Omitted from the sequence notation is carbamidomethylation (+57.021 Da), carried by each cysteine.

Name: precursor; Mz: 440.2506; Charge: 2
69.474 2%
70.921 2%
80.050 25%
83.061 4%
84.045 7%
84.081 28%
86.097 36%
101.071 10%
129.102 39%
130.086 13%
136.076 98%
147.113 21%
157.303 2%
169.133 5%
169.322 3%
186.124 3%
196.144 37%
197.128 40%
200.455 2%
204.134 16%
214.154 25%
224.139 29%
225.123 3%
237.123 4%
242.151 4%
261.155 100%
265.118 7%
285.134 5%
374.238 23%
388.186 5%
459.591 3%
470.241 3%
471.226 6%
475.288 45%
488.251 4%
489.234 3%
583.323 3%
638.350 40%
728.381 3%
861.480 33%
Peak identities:
147.113  y1+ +K
204.134  y2+ +G
261.155  y3+ +G
374.238  y4+ +I
475.288  y5+ +T
638.350  y6+ +Y
242.151  b2+ +QL
129.102  y1-H2O+
130.086  y1-NH3+
186.124  y2-H2O+
224.139  b2-H2O+
225.123  b2-NH3+
388.186  b3-NH3+
488.251  b4-H2O+
489.234  b4-NH3+
101.071  a1+
214.154  a2+
237.123  YT-CO internal
265.118  YT internal
84.045  immonium Q-NH3
84.081  immonium K-NH3
86.097  immonium L/I
136.076  immonium Y
Sequences that fit:
#1 QLYTIGGK: very high, 99%
Modified residues: none; Error: +0.5 ppm; Matched intensity: 76%; Backbone bonds with an ion: 6 of 7; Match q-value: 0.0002; Protein's organism: Nitrososphaera viennensis; Observed mass: 878.487 Da

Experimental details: Taxon: Nitrososphaera viennensis EN76. Conditions of this sample: strain: EN76; material: cells; treatment: copper limitation (TETA chelator); time: 13 days; extract: TRIzol protein extract. Peptides were produced with trypsin as the protease. Recorded on Q Exactive Plus. These are deconvoluted peaks, so an ion of higher charge, the precursor included, can appear at its 1+ m/z.